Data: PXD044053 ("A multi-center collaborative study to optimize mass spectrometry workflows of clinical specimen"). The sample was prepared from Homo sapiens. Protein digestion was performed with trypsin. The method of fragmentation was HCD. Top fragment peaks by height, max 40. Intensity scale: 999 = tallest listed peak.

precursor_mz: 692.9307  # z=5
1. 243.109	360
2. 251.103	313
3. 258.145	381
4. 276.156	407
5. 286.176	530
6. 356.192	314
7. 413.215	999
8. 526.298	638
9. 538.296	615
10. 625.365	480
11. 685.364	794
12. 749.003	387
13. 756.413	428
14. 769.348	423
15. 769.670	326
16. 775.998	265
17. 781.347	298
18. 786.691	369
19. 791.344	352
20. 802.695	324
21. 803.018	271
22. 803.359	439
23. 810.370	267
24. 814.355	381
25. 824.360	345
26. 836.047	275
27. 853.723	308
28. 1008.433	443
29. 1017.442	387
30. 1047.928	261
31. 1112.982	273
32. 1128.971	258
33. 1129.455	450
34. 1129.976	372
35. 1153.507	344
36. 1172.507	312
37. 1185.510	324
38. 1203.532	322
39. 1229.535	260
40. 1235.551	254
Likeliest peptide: TDTSHHDQDHPTFNK(+58.01)ITPNLAEFAFSLYR
Reliability: unlikely
Fragment ions:
| m/z | ion |
|---|---|
| 538.30 | y4 |
| 685.36 | y5 |
| 1017.44 | b17++ |
| 749.00 | b19+++ |
| 786.69 | b20+++ |
| 810.37 | b21+++ |
| 1008.43 | b17-H2O++ |